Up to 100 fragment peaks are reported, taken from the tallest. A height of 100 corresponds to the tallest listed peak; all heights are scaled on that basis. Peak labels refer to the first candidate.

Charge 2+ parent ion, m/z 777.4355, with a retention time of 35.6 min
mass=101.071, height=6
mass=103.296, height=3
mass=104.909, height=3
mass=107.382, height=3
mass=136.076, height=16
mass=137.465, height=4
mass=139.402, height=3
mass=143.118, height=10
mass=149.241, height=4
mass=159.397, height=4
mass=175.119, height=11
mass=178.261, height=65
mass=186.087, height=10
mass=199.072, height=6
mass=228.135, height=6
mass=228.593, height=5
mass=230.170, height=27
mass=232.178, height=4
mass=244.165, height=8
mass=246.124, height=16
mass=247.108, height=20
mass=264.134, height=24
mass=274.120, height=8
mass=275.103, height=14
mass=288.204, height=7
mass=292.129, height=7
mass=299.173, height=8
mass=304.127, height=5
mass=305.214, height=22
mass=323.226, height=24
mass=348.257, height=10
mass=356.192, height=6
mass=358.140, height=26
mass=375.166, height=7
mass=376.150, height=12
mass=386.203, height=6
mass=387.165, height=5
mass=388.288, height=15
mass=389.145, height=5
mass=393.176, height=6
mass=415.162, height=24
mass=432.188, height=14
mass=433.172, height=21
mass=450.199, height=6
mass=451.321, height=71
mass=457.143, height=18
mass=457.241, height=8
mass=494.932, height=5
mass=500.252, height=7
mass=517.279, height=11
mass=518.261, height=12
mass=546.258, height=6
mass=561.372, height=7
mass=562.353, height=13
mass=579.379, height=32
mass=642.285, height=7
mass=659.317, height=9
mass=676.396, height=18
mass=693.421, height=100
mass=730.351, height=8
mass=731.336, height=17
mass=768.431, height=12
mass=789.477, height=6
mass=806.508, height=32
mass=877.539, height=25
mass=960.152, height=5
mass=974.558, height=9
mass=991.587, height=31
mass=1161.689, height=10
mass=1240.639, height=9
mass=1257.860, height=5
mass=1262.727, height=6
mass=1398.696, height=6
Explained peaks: y3 693.421 | y1 451.321 | y4 806.508 | y2 579.379 | y6 991.587 | y5 877.539 | a2 264.134 | tag ion 305.214 | b4-NH3 433.172 | y3-NH3 676.396 | b7-NH3 731.336 | imm(Y) 136.076 | b4-H2O 432.188 | b2-NH3 275.103 | y2-NH3 562.353 | b3-NH3 376.150 | precursor-H2O 2+ 768.431 | y8 1161.689 | int. NA 186.087 | b6-H2O 659.317 | y6-NH3 974.558 | int. INA 299.173 | b7-H2O 730.351 | b2-H2O 274.120 | y2-H2O 561.372 | b3-H2O 375.166 | b2 292.129 | b4 450.199 | y4-NH3 789.477 | int. INQ 356.192 | b5-NH3 546.258 | int. TGIN 386.203 | a1 101.071 | b3 393.176 | int. IN 228.135
Suggested sequence: QYTGINAINQK(tmtpro) (confidence 0.99)
Calculated mass: 1552.8534 Da; Mass error: +2.0 ppm; Explained intensity: 59%; Bond coverage: 9 of 10; Organism: Mus musculus; Order not fixed by the main ion series: Q1-Y2

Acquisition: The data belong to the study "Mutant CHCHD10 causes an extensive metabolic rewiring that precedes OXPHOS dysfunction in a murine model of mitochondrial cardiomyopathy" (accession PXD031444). The sample was sourced from Mus musculus. Sample details: material: heart. Digested with trypsin. Instrument = Orbitrap Fusion Lumos; fragmentation = HCD.